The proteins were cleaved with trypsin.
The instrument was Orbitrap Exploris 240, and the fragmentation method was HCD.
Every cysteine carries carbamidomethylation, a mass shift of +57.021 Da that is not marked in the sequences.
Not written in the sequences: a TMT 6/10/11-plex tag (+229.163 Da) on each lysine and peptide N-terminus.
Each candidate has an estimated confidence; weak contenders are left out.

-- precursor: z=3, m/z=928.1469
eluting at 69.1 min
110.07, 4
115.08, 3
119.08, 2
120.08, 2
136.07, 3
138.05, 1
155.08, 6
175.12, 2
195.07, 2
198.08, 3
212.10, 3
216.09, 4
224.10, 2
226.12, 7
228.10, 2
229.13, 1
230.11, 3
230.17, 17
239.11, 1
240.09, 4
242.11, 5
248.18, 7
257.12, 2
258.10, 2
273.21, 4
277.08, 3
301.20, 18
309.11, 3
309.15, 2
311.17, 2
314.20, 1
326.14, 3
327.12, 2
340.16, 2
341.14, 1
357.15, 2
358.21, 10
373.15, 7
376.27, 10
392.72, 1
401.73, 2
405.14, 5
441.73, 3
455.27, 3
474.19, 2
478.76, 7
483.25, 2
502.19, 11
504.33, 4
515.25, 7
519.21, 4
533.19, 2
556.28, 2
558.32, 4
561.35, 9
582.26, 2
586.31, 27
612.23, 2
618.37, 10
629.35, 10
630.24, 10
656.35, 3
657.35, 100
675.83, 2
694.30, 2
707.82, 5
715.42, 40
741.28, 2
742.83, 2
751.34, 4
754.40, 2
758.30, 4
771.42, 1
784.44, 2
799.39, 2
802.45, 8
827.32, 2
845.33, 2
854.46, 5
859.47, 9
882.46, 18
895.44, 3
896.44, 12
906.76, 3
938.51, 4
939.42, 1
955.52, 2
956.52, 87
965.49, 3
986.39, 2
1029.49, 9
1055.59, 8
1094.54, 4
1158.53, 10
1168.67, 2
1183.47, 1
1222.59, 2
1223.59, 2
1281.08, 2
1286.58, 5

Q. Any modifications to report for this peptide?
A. Yes. Modification entry: oxidation on M8.

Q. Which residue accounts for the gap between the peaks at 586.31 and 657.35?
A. A residue mass of 71.04, that of alanine (A), matches the observed gap of 71.04.

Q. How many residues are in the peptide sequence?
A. Number of residues: 23.

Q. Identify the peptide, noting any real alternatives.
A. APGMAPQM[Oxidation]EQQSLLVPGSPGGQK (prob. 99%)

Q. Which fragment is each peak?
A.
155.08  internal-PG
198.08  internal-QS-H2O
212.10  internal-PGG
216.09  internal-QS
224.10  internal-PGS-H2O
226.12  internal-PQ
229.13  internal-QQ-CO
230.11  internal-EQ-CO
230.17  cleaved tag
240.09  internal-EQ-H2O
242.11  internal-PGS
257.12  internal-QQ
258.10  internal-EQ
273.21  a1
277.08  internal-M[Oxidation]E
301.20  b1
314.20  internal-SLL
340.16  internal-PGGQ
357.15  internal-PGMA
358.21  y5++
373.15  internal-PQM[Oxidation]
376.27  y1
392.72  y6-H2O++
401.73  y6++
405.14  internal-QM[Oxidation]E
455.27  b3
478.76  y8++
502.19  internal-PQM[Oxidation]E
504.33  y2
533.19  internal-QM[Oxidation]EQ
558.32  a4
561.35  y3
582.26  internal-PGMAPQ
586.31  b4
618.37  y4
629.35  a5
630.24  internal-PQM[Oxidation]EQ
657.35  b5
715.42  y5
754.40  b6
758.30  internal-PQM[Oxidation]EQQ
784.44  y6-H2O
802.45  y6
854.46  a7
859.47  y7
882.46  b7
938.51  y8-H2O
956.52  y8
965.49  b8-CH4SO
1029.49  b8
1055.59  y9
1094.54  b9-CH4SO
1158.53  b9
1168.67  y10
1222.59  b10-CH4SO
1223.59  b10-CH4SO isotope
1286.58  b10